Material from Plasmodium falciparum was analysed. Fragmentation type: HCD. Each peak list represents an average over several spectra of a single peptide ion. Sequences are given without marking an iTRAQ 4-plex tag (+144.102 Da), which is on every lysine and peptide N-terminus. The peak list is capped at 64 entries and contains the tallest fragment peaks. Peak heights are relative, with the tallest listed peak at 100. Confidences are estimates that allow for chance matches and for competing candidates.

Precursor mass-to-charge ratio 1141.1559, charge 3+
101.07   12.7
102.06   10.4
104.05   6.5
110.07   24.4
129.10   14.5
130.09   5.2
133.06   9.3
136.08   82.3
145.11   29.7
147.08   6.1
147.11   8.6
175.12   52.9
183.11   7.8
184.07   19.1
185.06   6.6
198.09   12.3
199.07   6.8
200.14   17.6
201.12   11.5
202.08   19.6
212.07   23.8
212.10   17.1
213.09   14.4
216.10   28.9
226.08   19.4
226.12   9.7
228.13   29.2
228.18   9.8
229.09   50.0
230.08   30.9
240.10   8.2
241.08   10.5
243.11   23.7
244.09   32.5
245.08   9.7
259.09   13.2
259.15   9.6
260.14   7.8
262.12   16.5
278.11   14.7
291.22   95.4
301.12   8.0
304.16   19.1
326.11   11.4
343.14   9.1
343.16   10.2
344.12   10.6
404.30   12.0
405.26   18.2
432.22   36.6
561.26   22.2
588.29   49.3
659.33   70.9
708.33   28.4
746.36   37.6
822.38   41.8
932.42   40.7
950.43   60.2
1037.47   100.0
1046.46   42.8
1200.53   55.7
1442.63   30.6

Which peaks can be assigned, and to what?
101.07 -> imm. Q, 102.06 -> imm. E, 104.05 -> imm. M, 136.08 -> imm. Y, 145.11 -> cleaved tag, 175.12 -> y1, 198.09 -> internal-SQ-H2O, 216.10 -> internal-SQ, 226.08 -> internal-EN-H2O, 229.09 -> internal-NN, 243.11 -> internal-QN, 244.09 -> internal-EN, 262.12 -> internal-NF, 278.11 -> internal-YN, 301.12 -> internal-GEN, 304.16 -> y2, 432.22 -> y3, 561.26 -> y4, 588.29 -> b4, 659.33 -> b5, 708.33 -> y5, 746.36 -> b6, 822.38 -> y6, 932.42 -> b8, 950.43 -> y8, 1037.47 -> y9, 1046.46 -> b9, 1200.53 -> y10, 1442.63 -> y12

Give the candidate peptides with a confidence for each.
SQNNASGENFSQM[+15.9949]NFYNQYSGANFEQER, 99%

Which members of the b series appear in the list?
b4, b5, b6, b8 and b9.

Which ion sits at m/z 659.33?
That's b5 at m/z 659.33, in other words the first 5 residues (SQNNA), charge 1+.

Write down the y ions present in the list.
y1, y2, y3, y4, y5, y6, y8, y9, y10 and y12.